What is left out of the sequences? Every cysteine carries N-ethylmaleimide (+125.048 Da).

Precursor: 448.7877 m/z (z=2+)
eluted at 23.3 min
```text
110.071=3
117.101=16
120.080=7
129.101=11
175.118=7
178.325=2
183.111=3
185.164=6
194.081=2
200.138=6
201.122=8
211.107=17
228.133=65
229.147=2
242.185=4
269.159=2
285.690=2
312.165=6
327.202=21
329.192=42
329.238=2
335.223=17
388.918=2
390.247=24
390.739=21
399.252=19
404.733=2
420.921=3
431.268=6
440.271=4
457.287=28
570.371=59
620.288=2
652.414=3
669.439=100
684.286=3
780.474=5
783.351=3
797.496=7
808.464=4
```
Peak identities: 175.118 y1, 329.192 y3, 457.287 y4, 229.147 y4++, 570.371 y5, 285.690 y5++, 669.439 y6, 335.223 y6++, 797.496 y7, 399.252 y7++, 228.133 b2, 327.202 b3, 312.165 y3-NH3, 652.414 y6-NH3, 780.474 y7-NH3, 390.739 y7-NH3++, 211.107 b2-NH3, 200.138 a2, 440.271 p-NH3++, 242.185 internal LK
Ranked matches:
#1 VQVLKPGR - 0.99
PTMs: none
Elemental formula: C40H73N13O10
Precursor mass error: +0.6 ppm
Share of listed intensity explained: 80%
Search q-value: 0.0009
Observed mass: 895.561 Da
Stretches of unproven order: P6-G7

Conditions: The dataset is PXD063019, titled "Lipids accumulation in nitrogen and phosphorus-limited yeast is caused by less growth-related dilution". Species in the dataset: Yarrowia lipolytica and Rhodotorula toruloides. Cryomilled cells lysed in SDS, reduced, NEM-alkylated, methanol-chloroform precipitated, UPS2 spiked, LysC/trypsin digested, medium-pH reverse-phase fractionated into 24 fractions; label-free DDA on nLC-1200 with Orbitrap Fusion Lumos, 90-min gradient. Digestion of the proteins employed trypsin. The fragmentation method was HCD.